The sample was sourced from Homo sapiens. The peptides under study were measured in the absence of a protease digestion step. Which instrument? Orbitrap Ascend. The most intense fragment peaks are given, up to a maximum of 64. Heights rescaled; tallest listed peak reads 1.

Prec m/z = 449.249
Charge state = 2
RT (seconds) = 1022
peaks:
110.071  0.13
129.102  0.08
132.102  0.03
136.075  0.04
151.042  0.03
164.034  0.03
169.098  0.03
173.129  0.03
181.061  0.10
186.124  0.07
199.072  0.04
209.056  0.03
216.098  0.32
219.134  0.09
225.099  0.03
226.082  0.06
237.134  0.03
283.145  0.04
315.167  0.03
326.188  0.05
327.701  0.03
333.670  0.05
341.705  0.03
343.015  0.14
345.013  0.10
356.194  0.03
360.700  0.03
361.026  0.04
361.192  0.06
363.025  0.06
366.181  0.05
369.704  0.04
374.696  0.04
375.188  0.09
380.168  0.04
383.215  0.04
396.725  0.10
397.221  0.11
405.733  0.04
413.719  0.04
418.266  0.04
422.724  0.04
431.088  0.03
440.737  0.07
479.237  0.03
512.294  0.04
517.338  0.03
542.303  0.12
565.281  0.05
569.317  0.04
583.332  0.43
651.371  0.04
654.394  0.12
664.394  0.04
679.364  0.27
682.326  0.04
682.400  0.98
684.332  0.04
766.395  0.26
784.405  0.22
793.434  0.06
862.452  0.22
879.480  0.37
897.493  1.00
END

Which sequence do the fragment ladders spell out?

The neutral mass of the precursor (m/z 449.249, 2+) is 896.483 Da.

Reading the y ions from the C-terminus, with water plus a proton (19.018) as the start:
y1 132.102: +113.084 = L/I
y2 219.134: +87.032 = S
y3 356.194: +137.060 = H
y4 512.294: +156.100 = R
y5 583.332: +71.038 = A
y6 682.400: +99.068 = V
Remainder from the last y ion to MH+: 215.09 = tentatively N + T, or Q + S, order unknown

The b ladder begins at 1.007 (a proton) and is read from the N-terminus:
b2 216.098: +215.091 = tentatively N + T, or Q + S, order unknown
b3 315.167: +99.069 = V
b5 542.303: +227.136 = tentatively A + R, or L/I + N, or Q + V, order unknown
b6 679.364: +137.061 = H
b7 766.395: +87.031 = S
How far from the last b ion to MH+ minus water? 113.09 = L/I

These singly charged ions give only part of the sequence: [215.091 Da]VARHSL. L = Leu or Ile.

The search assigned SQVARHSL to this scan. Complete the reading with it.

Gap 215.091 -> SQ (215.091)
The whole peptide comes to 896.483 Da, against 896.483 measured.

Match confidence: firm
Annotated peaks: prec (897.493) | y6 (682.400) | y5 (583.332) | b2 (216.098) | b6 (679.364) | b7 (766.395) | imm. H (110.071) | b5 (542.303) | y7-NH3^2 (397.221) | y7-H2O^2 (396.725) | y2 (219.134) | b7-NH3^2 (375.188) | prec-NH3^2 (440.737) | y7-NH3 (793.434) | b2-NH3 (199.072) | y7^2 (405.733) | y4 (512.294) | y6-H2O (664.394) | a6 (651.371) | b7-H2O^2 (374.696) | y3 (356.194) | y1 (132.102) | internal HS (225.099) | y6^2 (341.705) | b3 (315.167)
Likely co-fragmented peptide: NQHVKSAL (2+, m/z 448.75): b3 (380.168) | y4 (418.266) | b4 (479.237) | y5 (517.338) | y6 (654.394)